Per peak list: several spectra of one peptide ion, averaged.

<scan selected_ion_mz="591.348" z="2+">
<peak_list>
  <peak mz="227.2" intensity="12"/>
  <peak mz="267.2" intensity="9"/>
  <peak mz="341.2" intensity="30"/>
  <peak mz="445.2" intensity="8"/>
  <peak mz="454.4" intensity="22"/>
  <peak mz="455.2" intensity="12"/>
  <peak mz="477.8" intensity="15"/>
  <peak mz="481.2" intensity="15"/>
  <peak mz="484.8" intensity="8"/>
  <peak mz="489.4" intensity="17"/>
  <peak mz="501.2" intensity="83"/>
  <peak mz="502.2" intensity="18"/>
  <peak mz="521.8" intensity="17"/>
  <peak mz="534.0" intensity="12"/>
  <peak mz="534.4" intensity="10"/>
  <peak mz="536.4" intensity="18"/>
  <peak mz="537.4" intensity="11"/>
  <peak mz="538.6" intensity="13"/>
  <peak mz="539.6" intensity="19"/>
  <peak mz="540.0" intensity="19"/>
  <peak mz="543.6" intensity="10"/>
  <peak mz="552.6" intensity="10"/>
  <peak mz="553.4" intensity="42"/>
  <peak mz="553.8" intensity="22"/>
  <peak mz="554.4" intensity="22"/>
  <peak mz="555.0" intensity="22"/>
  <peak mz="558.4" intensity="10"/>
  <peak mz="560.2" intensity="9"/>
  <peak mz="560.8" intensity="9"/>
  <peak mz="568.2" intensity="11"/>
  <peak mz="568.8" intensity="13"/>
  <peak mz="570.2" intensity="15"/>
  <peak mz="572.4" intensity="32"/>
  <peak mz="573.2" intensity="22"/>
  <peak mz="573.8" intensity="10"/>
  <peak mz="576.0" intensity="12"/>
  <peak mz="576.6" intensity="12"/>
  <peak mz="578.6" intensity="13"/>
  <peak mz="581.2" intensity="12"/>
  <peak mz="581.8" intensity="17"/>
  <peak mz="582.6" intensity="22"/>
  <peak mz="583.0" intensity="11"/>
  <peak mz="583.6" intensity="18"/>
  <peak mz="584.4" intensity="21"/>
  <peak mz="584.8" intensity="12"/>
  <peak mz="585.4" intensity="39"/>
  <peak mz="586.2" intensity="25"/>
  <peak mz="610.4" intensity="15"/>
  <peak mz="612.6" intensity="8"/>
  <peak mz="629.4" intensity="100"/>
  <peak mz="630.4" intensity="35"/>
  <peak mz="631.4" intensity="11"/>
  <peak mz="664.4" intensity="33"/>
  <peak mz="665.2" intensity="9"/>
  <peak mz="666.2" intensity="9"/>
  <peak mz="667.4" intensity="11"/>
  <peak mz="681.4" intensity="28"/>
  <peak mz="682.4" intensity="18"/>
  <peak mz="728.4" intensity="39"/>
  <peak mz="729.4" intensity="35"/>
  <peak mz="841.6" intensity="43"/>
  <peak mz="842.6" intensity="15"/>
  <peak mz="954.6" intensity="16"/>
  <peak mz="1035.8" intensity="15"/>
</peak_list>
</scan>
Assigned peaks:
| m/z | ion |
|---|---|
| 501.2 | y4 |
| 572.4 | y5 +A |
| 629.4 | y6 +G |
| 728.4 | y7 +V |
| 841.6 | y8 +L |
| 954.6 | y9 +L |
| 477.8 | y9^2 |
| 534.4 | y10^2 +L |
| 341.2 | b3 +NLL |
| 454.4 | b4 +L |
| 553.4 | b5 +V |
| 610.4 | b6 +G |
| 681.4 | b7 +A |
| 1035.8 | b10 +PQE |
| 536.4 | b5-NH3 |
| 582.6 | precursor-H2O^2 |
| 502.2 | y4 iso1 |
| 630.4 | y6 iso1 |
| 842.6 | y8 iso1 |
Leading candidate: NLLLVGAPQEK - 0.99

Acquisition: Sample source (organism): Danio rerio. MS2 fragmentation method: CID. Fragment m/z values are accurate only to about 0.5.